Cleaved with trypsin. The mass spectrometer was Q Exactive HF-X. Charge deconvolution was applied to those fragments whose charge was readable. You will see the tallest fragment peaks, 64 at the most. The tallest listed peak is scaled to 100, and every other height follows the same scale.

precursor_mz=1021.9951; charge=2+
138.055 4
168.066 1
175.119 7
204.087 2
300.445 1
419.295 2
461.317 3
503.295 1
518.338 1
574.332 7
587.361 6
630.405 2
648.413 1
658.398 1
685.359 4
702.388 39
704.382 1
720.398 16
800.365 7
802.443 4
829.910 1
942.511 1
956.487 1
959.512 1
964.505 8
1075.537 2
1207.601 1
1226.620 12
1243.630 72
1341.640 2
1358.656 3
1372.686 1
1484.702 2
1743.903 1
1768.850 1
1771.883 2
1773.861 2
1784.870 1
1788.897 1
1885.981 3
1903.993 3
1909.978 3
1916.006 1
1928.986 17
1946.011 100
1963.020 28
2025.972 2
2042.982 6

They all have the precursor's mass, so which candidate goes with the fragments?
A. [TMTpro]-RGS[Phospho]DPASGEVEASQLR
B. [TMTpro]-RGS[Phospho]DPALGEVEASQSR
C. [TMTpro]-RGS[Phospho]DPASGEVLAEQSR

(A)
Matched b and y ions by option: 10 for A, 7 for B and 8 for C.

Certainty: high, 99%
Identified fragments:
| m/z | ion |
|---|---|
| 175.119 | y1 +R |
| 503.295 | y4 +SQL |
| 574.332 | y5 +A |
| 802.443 | y7 +VE |
| 1075.537 | y10 +SGE |
| 1243.630 | y12 +PA |
| 1358.656 | y13 +D |
| 461.317 | b1 +[TMTpro]-R |
| 518.338 | b2 +G |
| 800.365 | b4 +S[Phospho]D |
| 685.359 | y6-H2O |
| 1341.640 | y13-NH3 |
| 1484.702 | y15-H3PO4 |
| 587.361 | b3-H3PO4 |
| 702.388 | b4-H3PO4 |
| 2042.982 | precursor |